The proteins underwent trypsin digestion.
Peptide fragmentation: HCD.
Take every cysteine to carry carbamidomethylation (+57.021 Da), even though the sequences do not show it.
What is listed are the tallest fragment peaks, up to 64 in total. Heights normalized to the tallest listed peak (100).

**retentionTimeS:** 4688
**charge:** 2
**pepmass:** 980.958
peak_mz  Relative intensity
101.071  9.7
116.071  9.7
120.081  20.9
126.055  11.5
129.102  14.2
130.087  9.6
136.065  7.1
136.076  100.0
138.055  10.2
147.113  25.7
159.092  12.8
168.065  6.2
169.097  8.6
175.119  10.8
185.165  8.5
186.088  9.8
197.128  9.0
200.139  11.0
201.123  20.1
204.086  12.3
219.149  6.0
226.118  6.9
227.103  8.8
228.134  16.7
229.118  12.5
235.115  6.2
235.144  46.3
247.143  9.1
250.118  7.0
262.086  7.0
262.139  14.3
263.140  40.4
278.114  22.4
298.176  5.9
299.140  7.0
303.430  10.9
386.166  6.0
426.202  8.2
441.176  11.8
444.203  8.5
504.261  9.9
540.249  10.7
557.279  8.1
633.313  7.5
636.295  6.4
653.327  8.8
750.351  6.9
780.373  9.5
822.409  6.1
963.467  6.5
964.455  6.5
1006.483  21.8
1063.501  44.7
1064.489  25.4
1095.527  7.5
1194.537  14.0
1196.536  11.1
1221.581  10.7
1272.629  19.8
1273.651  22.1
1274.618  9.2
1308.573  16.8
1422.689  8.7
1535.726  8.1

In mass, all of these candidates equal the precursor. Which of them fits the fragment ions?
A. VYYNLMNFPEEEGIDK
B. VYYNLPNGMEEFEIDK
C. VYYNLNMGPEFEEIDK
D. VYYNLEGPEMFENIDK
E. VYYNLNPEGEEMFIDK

C
Number of matched b and y ions: 9 for A, 10 for B, 14 for C, 9 for D and 9 for E.

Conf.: 99%
Fragment annotation: 120.08: immonium F | 129.10: y_1-H2O+ | 130.09: y_1-NH3+ | 136.08: immonium Y | 147.11: y_1+ | 200.14: int NL-CO | 201.12: int ID-CO | 227.10: int PE | 228.13: int NL | 229.12: int ID | 235.14: a_2+ | 250.12: int YN-CO | 262.14: y_2+ | 263.14: b_2+ | 278.11: int YN | 426.20: b_3+ | 441.18: int YYN | 504.26: y_4+ | 540.25: b_4+ | 633.31: y_5+ | 636.30: b_5-NH3+ | 653.33: b_5+ | 750.35: b_6-NH3+ | 780.37: y_6+ | 1006.48: y_8+ | 1063.50: y_9+ | 1194.54: y_10+ | 1308.57: y_11+ | 1535.73: y_13+